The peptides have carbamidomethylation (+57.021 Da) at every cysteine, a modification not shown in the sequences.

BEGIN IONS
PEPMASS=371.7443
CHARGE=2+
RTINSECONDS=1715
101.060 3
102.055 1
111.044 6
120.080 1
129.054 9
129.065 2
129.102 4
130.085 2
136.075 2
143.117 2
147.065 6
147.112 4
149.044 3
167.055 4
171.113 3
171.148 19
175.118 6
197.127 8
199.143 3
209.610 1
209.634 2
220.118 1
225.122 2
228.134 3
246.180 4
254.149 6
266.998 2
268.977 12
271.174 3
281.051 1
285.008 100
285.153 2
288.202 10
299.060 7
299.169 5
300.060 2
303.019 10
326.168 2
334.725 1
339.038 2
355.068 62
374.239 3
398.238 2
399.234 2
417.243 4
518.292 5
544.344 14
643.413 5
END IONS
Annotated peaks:
mz,ion
147.112,y1 +K
246.180,y2 +V
374.239,y4 +GA
544.344,y6 +GI
643.413,y7 +V
199.143,b2 +VV
129.102,y1-H2O
130.085,y1-NH3
171.148,a2
Candidate sequences:
1) VVGIGAVK (99%)
Modifications: none
Elemental formula: C34H63N9O9
Calculated monoisotopic mass: 741.4749 Da
Precursor mass error: -1.1 ppm
Backbone bonds with an ion: 5 of 7
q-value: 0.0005
Observed mass: 741.474 Da

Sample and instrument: Digestion enzyme: trypsin. The data come from Q Exactive HF-X.